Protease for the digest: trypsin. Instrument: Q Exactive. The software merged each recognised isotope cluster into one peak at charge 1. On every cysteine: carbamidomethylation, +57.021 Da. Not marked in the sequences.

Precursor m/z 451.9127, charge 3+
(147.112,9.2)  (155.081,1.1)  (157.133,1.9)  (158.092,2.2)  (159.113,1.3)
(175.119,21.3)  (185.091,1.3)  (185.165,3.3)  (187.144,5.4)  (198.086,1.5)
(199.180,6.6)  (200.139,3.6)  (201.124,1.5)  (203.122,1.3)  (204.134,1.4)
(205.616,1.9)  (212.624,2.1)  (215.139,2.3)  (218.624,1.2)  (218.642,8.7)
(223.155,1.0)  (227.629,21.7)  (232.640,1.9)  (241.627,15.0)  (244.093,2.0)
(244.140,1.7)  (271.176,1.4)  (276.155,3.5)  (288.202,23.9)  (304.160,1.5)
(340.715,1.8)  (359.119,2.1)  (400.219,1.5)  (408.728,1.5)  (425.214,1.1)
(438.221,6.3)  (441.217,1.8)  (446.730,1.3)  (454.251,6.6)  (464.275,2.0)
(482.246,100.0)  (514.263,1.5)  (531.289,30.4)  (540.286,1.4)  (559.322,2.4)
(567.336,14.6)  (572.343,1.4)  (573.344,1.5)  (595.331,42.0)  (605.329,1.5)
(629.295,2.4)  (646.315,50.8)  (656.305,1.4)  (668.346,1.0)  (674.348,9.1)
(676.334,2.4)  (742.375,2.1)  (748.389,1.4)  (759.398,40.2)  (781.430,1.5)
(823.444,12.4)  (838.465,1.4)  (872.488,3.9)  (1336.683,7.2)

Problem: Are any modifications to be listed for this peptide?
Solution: No, none to report.

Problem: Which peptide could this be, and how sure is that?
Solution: SRTHLLDNEIR
Match probability: 99%

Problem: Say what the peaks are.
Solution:
482.246 → b4
646.315 → y5
595.331 → b5
759.398 → y6
531.289 → y4
288.202 → y2
175.119 → y1
241.627 → b4²⁺
567.336 → a5
823.444 → b7
454.251 → a4
872.488 → y7
158.092 → y1-NH3
359.119 → internal DNE
742.375 → y6-NH3
244.093 → internal NE
244.140 → b2
400.219 → y3-NH3
514.263 → y4-NH3
271.176 → y2-NH3

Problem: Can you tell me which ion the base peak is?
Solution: The signal at m/z 482.246 is annotated b4: the first 4 residues (SRTH), charge 1+.